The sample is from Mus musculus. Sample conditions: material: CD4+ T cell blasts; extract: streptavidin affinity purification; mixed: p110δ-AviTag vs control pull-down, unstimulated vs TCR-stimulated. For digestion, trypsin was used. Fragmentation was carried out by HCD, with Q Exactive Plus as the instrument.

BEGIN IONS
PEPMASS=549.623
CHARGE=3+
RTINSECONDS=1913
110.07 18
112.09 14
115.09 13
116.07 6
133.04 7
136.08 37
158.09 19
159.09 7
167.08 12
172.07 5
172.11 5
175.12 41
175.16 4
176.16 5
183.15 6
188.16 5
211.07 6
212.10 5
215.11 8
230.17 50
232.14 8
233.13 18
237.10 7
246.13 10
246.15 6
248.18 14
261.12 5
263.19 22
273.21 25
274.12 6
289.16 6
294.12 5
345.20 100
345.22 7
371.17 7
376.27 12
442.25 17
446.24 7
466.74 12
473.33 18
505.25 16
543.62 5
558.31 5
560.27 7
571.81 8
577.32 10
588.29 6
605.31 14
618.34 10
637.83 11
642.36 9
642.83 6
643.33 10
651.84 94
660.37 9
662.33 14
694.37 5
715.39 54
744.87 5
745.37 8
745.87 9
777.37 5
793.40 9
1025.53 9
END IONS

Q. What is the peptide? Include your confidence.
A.
- [+229.1629]-DPYGNRPLC[+57.0215]IGR, probability 99%

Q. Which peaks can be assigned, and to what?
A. y1 (175.12), y2 (232.14), y3 (345.22), y4 (505.25), y5 (618.34), y6 (715.39), y11(2+) (651.84), b1 (345.20), b2 (442.25), b3 (605.31), b4 (662.33), b6(2+) (466.74), b8(2+) (571.81), y1-17 (158.09), y2-17 (215.11), y9-17 (1025.53), y11-17(2+) (643.33), a3 (577.32), prec-18(3+) (543.62), internal GN (172.07), internal PY-28 (233.13), internal LC[+57.0215]-28 (246.13), internal PY (261.12), internal LC[+57.0215] (274.12), internal PLC[+57.0215] (371.17), internal PYGNR (588.29), imm R-17 (112.09), imm C(cam) (133.04), imm Y (136.08), whole tag (230.17)

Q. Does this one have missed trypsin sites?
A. Missed cleavages: none.